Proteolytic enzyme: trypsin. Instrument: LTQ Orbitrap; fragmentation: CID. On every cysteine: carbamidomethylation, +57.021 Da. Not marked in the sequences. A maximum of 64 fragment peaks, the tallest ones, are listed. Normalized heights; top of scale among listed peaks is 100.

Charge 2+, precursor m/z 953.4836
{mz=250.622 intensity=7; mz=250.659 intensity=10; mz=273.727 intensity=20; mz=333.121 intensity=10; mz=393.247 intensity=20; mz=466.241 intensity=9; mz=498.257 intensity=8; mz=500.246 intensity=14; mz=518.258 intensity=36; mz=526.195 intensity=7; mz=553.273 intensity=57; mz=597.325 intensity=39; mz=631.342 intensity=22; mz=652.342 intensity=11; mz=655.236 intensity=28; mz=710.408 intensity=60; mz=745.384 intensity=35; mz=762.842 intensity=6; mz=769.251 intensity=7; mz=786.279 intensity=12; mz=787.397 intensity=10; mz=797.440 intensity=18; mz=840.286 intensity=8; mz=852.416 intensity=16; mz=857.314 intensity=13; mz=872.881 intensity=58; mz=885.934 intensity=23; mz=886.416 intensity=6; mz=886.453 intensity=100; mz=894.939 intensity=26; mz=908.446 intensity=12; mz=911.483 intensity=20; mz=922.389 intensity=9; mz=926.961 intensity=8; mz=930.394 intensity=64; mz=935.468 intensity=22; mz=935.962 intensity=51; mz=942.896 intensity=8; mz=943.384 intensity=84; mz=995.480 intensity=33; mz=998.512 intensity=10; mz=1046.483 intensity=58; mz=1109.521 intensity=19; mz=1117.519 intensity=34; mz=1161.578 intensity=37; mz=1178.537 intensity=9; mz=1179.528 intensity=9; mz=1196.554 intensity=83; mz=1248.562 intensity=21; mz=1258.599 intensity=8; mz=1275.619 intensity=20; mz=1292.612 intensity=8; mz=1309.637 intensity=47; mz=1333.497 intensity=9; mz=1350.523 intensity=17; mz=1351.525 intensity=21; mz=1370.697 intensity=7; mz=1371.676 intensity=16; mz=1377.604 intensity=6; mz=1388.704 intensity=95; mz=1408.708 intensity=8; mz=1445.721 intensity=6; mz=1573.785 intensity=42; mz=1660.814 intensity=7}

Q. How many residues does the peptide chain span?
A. A total of 18 residues.

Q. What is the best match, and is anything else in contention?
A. AIPSEVLSNSYNLGQSQV
Estimated confidence: 99%

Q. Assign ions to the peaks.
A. {"y5+": 518.258, "y6+": 631.342, "y7+": 745.384, "y8+": 908.446, "y9+": 995.480, "y10+": 1109.521, "y11+": 1196.554, "y12+": 1309.637, "y13+": 1408.708, "b5+": 498.257, "b6+": 597.325, "b7+": 710.408, "b8+": 797.440, "b9+": 911.483, "b10+": 998.512, "b11+": 1161.578, "b12+": 1275.619, "b13+": 1388.704, "b14+": 1445.721, "b15+": 1573.785, "b16+": 1660.814, "y5-H2O+": 500.246, "y11-H2O+": 1178.537, "y11-NH3+": 1179.528, "y12-NH3+": 1292.612, "b12-NH3+": 1258.599, "b13-H2O+": 1370.697, "b13-NH3+": 1371.676}

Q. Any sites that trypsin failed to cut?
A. Zero.